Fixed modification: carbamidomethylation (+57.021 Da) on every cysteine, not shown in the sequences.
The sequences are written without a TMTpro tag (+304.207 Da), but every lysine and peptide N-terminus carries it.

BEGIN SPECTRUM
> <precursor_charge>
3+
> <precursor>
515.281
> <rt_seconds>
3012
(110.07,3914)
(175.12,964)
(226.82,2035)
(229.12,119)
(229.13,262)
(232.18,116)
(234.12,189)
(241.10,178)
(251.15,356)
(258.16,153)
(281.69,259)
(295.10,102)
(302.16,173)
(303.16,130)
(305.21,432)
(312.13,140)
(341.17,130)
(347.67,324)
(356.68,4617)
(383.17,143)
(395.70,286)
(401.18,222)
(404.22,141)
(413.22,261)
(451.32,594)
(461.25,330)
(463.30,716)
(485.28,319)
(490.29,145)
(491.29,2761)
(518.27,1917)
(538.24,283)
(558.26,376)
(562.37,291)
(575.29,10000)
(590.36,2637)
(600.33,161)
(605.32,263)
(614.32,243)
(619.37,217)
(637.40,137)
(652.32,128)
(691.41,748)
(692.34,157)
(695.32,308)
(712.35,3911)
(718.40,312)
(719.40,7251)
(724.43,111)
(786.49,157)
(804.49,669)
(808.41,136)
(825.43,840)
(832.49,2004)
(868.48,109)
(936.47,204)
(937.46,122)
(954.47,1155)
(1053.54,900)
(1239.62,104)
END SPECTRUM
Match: WVEIHGGGSAAR (confidence 0.99)
Modifications: only the fixed ones; Calculated mass: 1542.8228 Da; Cleavages seen: 10 of 11; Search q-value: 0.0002; From protein: Predicted hydrolase or acyltransferase (Bd3483, Q6MHQ7); Location: 58-69; Measured neutral mass: 1542.821 Da
Peak annotations: 575.29: y(7), 719.40: b(3), 356.68: y(8)(2+), 110.07: imm H, 712.35: y(8), 491.29: b(1), 590.36: b(2), 832.49: b(4), 518.27: y(6), 954.47: y(10), 175.12: y(1), 1053.54: y(11), 825.43: y(9), 691.41: a(3), 463.30: a(1), 804.49: a(4), 305.21: tag ion, 558.26: y(7)-NH3, 251.15: internal-IH, 461.25: y(5), 347.67: y(8)-H2O(2+), 485.28: b(5)(2+), 695.32: y(8)-NH3, 562.37: a(2), 605.32: b(9)-H2O(2+), 229.13: y(2)-NH3, 413.22: y(9)(2+), 614.32: b(9)(2+), 936.47: y(10)-H2O, 404.22: y(4), 808.41: y(9)-NH3, 229.12: internal-VE

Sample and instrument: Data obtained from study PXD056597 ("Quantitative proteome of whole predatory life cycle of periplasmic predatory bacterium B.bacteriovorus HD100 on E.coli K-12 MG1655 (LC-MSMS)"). The sample was sourced from Bdellovibrio bacteriovorus HD100. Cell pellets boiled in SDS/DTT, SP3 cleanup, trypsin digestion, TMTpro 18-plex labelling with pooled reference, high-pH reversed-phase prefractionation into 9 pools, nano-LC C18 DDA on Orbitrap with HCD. The sample: strain: HD100 and K-12 MG1655; material: cell pellet; genotype: wild type; medium: Ca/HEPES buffer. Digest: trypsin. The mass spectrometer was Orbitrap Fusion Lumos.